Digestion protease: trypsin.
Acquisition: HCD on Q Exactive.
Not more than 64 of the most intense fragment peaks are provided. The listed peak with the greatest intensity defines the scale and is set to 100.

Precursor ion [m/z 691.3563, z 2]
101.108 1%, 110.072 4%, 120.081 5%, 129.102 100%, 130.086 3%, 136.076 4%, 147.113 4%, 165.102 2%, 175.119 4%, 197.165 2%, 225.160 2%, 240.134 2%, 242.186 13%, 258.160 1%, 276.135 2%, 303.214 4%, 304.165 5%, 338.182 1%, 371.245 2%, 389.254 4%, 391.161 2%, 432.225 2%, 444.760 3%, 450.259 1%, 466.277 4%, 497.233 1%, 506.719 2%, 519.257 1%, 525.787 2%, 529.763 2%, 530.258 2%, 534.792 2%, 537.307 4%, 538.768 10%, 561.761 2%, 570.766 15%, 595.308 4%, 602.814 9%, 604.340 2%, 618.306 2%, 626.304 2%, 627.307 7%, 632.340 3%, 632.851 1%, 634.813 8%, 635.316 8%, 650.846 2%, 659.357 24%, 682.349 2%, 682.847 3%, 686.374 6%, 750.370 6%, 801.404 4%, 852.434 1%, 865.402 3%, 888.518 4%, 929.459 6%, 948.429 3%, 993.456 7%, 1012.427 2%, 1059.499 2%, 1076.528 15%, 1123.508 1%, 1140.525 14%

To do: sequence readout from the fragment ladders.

Precursor m/z = 691.3563, charge = 2+, neutral mass = 1380.698 Da.

y series, read from the C-terminus, beginning at water plus a proton (19.018):
y1 147.113: +128.095 = K
y2 303.214: +156.101 = R
y3 466.277: +163.063 = Y
y5 750.370: +284.093 = perhaps H + M(+15.99) (order unknown)
y6 865.402: +115.032 = D
y7 993.456: +128.054 = Q
y8 1140.525: +147.069 = F
From the final y ion to the whole peptide (MH+): 241.18 = perhaps K + L/I (order unknown)

For the b series, read from the N-terminus and start from a proton (1.007):
b2 242.186: +241.179 = perhaps K + L/I (order unknown)
b3 389.254: +147.068 = F
b5 632.340: +243.086 = perhaps D + Q, or E + N, or G + W (order unknown)

Reading, N- to C-terminus: [241.179]FQD[284.093]YRK (unresolved stretches are given as masses).

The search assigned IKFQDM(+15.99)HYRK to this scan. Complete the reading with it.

Gap 241.179 -> IK (241.179)
Gap 284.093 -> M(+15.99)H (284.094)
Peptide mass: 1380.697 Da (calculated).

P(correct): 99%
Assignments: 101.108 is imm. K | 110.072 is imm. H | 120.081 is imm. F | 129.102 is y1-H2O | 130.086 is y1-NH3 | 136.076 is imm. Y | 147.113 is y1 | 225.160 is b2-NH3 | 242.186 is b2 | 303.214 is y2 | 371.245 is b3-H2O | 389.254 is b3 | 391.161 is int(FQD) | 466.277 is y3 | 497.233 is y7²⁺ | 519.257 is int(KFQD) | 538.768 is y8-CH4SO²⁺ | 561.761 is y8-H2O²⁺ | 570.766 is y8²⁺ | 602.814 is y9-CH4SO²⁺ | 618.306 is b9²⁺ | 626.304 is y9-NH3²⁺ | 632.340 is b5 | 634.813 is y9²⁺ | 635.316 is y9²⁺ M+1 | 659.357 is precursor-CH4SO²⁺ | 682.349 is precursor-H2O²⁺ | 682.847 is precursor-NH3²⁺ | 686.374 is y5-CH4SO | 750.370 is y5 | 801.404 is y6-CH4SO | 852.434 is b7-CH4SO | 865.402 is y6 | 929.459 is y7-CH4SO | 993.456 is y7 | 1076.528 is y8-CH4SO | 1123.508 is y8-NH3 | 1140.525 is y8